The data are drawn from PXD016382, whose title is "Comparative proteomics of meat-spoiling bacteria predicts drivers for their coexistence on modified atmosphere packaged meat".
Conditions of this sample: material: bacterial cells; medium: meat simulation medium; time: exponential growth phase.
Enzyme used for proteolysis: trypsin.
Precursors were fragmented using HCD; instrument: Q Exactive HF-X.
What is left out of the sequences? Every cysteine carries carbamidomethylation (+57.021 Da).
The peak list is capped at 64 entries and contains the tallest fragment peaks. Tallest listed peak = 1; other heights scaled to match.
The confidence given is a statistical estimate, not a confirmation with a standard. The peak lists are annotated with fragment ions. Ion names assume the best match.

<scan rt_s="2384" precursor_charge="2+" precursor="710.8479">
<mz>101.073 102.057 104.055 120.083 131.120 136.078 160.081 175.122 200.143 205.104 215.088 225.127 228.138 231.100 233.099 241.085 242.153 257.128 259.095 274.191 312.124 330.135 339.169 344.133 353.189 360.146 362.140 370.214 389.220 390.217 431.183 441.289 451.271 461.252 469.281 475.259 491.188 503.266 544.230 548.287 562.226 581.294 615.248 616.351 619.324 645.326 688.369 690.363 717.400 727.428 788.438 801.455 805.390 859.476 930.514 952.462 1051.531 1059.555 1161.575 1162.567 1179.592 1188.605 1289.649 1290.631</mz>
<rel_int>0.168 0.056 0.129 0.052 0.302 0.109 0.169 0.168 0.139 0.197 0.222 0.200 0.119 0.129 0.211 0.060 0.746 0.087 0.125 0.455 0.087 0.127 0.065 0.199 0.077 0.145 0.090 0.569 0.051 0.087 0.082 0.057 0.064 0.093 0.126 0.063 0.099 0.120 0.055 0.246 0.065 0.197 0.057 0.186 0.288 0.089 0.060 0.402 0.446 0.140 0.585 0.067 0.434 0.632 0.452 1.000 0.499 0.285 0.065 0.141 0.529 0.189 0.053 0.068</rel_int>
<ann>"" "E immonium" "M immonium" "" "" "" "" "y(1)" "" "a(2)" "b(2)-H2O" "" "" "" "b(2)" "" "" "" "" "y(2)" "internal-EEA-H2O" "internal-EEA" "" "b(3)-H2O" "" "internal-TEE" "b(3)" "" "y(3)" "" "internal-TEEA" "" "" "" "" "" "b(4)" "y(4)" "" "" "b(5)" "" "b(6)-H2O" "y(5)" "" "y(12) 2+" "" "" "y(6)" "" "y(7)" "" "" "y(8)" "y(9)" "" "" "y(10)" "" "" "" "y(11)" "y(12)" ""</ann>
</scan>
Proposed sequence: MTEEAAATLNDVR
How sure: high
Modified residues: none | Molecular formula: C57H97N17O23S | Mass error: +10.4 ppm | Bond coverage: 12 of 12 | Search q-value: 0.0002 | Protein match: S-adenosylmethionine:tRNA ribosyltransferase-isomerase (queA, A0A1D2KIQ1) | Taxon: Brochothrix thermosphacta | Observed mass: 1419.681 Da | Stretches of unproven order: none
Looks chimeric with: LQQVFDAASATNR (2+), giving 242.153: b(2); 370.214: b(3); 390.217: y(3); 461.252: y(4); 469.281: b(4); 548.287: y(5); 619.324: y(6); 690.363: y(7); 805.390: y(8); 952.462: y(9); 1051.531: y(10); 1179.592: y(11)